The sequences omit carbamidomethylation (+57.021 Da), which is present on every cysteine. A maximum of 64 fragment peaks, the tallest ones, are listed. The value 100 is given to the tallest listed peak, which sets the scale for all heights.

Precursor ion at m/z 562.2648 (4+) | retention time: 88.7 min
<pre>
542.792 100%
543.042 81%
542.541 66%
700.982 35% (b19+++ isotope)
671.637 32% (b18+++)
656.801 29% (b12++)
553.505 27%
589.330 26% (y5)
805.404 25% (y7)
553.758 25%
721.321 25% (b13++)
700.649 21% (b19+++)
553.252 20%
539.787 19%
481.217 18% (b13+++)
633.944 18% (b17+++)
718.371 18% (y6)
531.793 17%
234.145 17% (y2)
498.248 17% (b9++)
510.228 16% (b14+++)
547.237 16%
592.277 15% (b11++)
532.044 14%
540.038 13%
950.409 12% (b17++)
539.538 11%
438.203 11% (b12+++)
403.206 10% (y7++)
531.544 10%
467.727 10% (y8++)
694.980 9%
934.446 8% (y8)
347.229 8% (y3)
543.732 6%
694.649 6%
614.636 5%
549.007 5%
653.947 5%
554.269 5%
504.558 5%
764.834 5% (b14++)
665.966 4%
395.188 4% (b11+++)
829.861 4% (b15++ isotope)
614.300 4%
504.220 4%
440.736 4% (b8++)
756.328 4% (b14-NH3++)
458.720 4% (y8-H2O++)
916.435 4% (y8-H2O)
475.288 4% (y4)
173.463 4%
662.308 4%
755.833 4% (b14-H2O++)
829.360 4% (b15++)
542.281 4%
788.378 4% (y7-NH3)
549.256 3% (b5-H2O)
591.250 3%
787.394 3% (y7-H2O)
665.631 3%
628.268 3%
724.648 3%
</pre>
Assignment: RSHN[+0.9840]ASIIDMGEESENQLSK
Confidence in the match: probable, 85%
PTMs: deamidation on N4 | Molecular formula: C90H148N28O37S | Calculated monoisotopic mass: 2245.0281 Da | Explained intensity: 46% | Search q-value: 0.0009 | Protein's organism: Mus musculus | Neutral mass: 2245.030 Da

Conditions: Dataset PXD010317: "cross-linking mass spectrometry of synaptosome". Sample from Mus musculus. Sample conditions: run type: fraction series; strain: C57BL/6; material: hippocampus; extract: synaptosome fraction; treatment: DSSO cross-linking; fraction: SCX fraction 18. Peptides were produced with trypsin as the protease. Spectra from LTQ Orbitrap Elite, fragmentation method CID.